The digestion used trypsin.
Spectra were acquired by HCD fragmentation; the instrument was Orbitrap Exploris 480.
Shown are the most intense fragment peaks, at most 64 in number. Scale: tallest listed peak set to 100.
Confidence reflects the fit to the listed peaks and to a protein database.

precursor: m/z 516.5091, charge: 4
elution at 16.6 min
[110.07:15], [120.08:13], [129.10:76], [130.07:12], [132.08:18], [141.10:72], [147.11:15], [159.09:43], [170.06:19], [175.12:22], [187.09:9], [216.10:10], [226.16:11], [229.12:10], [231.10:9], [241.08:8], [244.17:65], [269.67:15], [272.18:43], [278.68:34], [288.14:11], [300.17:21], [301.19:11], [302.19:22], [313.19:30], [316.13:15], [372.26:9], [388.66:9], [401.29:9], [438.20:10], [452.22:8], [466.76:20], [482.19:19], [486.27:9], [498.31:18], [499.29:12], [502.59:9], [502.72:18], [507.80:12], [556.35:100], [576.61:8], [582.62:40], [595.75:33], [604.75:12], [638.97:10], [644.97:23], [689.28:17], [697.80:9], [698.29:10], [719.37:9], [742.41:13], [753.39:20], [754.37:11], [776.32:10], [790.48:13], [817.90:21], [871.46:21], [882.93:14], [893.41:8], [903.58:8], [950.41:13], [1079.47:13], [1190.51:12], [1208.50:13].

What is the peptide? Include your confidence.
  IWEEGGHFHVEADPSKPK (0.99)

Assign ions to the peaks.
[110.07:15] [imm. H], [120.08:13] [imm. F], [129.10:76] [y1-H2O], [130.07:12] [n/a], [132.08:18] [n/a], [141.10:72] [n/a], [147.11:15] [y1], [159.09:43] [imm. W], [170.06:19] [n/a], [175.12:22] [n/a], [187.09:9] [n/a], [216.10:10] [n/a], [226.16:11] [y2-H2O], [229.12:10] [n/a], [231.10:9] [n/a], [241.08:8] [n/a], [244.17:65] [y2], [269.67:15] [y5-H2O 2+], [272.18:43] [a2], [278.68:34] [y5 2+], [288.14:11] [n/a], [300.17:21] [b2], [301.19:11] [n/a], [302.19:22] [n/a], [313.19:30] [internal PSK], [316.13:15] [n/a], [372.26:9] [y3], [388.66:9] [n/a], [401.29:9] [n/a], [438.20:10] [n/a], [452.22:8] [n/a], [466.76:20] [n/a], [482.19:19] [n/a], [486.27:9] [n/a], [498.31:18] [n/a], [499.29:12] [n/a], [502.59:9] [y14 3+], [502.72:18] [n/a], [507.80:12] [n/a], [556.35:100] [y5], [576.61:8] [n/a], [582.62:40] [n/a], [595.75:33] [n/a], [604.75:12] [n/a], [638.97:10] [n/a], [644.97:23] [n/a], [689.28:17] [n/a], [697.80:9] [n/a], [698.29:10] [n/a], [719.37:9] [n/a], [742.41:13] [y7], [753.39:20] [y14 2+], [754.37:11] [n/a], [776.32:10] [n/a], [790.48:13] [n/a], [817.90:21] [y15 2+], [871.46:21] [y8], [882.93:14] [n/a], [893.41:8] [n/a], [903.58:8] [n/a], [950.41:13] [n/a], [1079.47:13] [n/a], [1190.51:12] [n/a], [1208.50:13] [n/a].

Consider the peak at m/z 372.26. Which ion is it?
Ion: y3. m/z: 372.26. Corresponds to the last 3 residues (KPK), charge 1+.

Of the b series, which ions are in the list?
b2.

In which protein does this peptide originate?
Leucine--tRNA ligase (leuS, A0A4P6HP58, Solidesulfovibrio carbinolicus), residues 16 to 33.

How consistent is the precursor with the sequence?
The theoretical value, m/z 516.5050, yields a relative error of +8.0 ppm.